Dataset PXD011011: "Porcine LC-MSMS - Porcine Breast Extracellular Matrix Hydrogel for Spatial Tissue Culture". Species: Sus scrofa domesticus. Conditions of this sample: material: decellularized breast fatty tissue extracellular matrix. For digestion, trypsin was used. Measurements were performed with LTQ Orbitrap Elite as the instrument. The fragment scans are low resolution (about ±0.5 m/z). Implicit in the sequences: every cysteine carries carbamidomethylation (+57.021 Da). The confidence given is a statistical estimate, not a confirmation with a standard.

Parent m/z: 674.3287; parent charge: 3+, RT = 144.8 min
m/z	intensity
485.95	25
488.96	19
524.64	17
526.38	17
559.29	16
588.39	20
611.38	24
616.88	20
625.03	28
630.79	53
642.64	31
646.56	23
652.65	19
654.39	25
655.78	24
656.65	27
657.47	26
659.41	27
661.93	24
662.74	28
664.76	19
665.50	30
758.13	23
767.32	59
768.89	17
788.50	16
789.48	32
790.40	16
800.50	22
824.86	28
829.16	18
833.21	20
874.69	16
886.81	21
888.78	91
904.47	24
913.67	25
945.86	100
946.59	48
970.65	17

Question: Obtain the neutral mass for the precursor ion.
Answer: 2019.964 Da; that is (m/z − 1.00728) times 3.

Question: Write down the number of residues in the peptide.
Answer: Its length is 18 residues.

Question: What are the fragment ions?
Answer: y7 = 789.48, y8 = 904.47, y9++ = 526.38, y11++ = 611.38, b5 = 588.39, b7 = 800.50, b8 = 913.67, b9 = 970.65, b9++ = 485.95, b10++ = 559.29, b11++ = 616.88, b14++ = 767.32, b16++ = 888.78, b17++ = 945.86, y7 iso1 = 790.40

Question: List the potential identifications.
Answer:
  ACNLEVILGFDGSRDQNI - 0.99

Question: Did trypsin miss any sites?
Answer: 1, after R14.